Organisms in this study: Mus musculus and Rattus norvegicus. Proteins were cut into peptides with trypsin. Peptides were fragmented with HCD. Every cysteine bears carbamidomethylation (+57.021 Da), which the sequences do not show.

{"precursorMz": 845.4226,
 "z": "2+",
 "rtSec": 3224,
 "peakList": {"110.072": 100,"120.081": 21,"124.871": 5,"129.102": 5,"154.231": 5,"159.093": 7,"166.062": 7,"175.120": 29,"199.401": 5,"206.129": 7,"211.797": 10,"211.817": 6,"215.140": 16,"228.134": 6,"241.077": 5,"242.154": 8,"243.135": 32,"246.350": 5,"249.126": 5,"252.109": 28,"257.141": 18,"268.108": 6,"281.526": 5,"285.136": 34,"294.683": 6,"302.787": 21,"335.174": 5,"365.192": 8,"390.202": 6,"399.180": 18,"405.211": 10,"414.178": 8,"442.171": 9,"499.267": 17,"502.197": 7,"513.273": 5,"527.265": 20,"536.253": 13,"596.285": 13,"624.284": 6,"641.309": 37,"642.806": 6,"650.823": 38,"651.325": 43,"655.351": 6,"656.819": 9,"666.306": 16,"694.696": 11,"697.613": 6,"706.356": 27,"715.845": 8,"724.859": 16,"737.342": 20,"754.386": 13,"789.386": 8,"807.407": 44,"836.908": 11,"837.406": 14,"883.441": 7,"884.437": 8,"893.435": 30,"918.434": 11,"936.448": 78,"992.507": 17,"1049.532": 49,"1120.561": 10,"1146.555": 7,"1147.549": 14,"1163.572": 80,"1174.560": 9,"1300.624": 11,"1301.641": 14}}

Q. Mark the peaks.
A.
175.12  y1
405.21  y3
536.25  y4
706.36  y6
807.41  y7
936.45  y8
1049.53  y9
1163.57  y10
1300.62  y11
650.82  y11^2+
243.14  b2
390.20  b3
527.27  b4
641.31  b5
754.39  b6
883.44  b7
789.39  y7-H2O
918.43  y8-H2O
1146.56  y10-NH3
715.85  y12-NH3^2+
624.28  b5-NH3
215.14  a2
499.27  a4
836.91  parent-NH3^2+
228.13  NI internal
252.11  HN internal
257.14  FH-CO internal
285.14  FH internal
365.19  HNI internal
399.18  FHN internal
414.18  EFH internal
110.07  imm(H)
120.08  imm(F)
651.33  y11^2+ isotope
837.41  parent-NH3^2+ isotope

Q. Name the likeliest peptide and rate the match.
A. LEFHNIETGIMTER (almost certain)

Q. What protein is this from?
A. Neurexin-2 (Nrxn2, E9Q7X7, Mus musculus), residues 855 to 868; number of other genes with the same peptide: 3.